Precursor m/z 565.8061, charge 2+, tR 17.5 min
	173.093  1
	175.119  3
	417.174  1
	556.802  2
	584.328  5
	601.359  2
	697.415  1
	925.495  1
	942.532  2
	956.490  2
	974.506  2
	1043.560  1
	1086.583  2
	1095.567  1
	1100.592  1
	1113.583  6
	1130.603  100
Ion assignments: 175.119 -> y1 +R; 601.359 -> y5; 942.532 -> y8 +NNI; 1043.560 -> y9 +T; 417.174 -> b4; 956.490 -> b9; 584.328 -> y5-NH3; 697.415 -> y6-NH3; 925.495 -> y8-NH3; 556.802 -> p-H2O^2+; 1130.603 -> p
Ranked matches: {"STNNIAQARR": "99%"}
Modified residues: none
Formula: C44H79N19O16
Calculated mass: 1129.5952 Da
Bond coverage: 5 of 9
Protein's organism: Homo sapiens
Residues whose order the peaks leave open: A6-R9

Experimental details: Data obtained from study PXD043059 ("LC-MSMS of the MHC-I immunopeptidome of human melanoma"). The sample derives from Homo sapiens. Conditions of this sample: extract: MHC class I immunoprecipitated peptides. Protease treatment was omitted before the peptides were measured. What were the spectra measured on? orbitrap.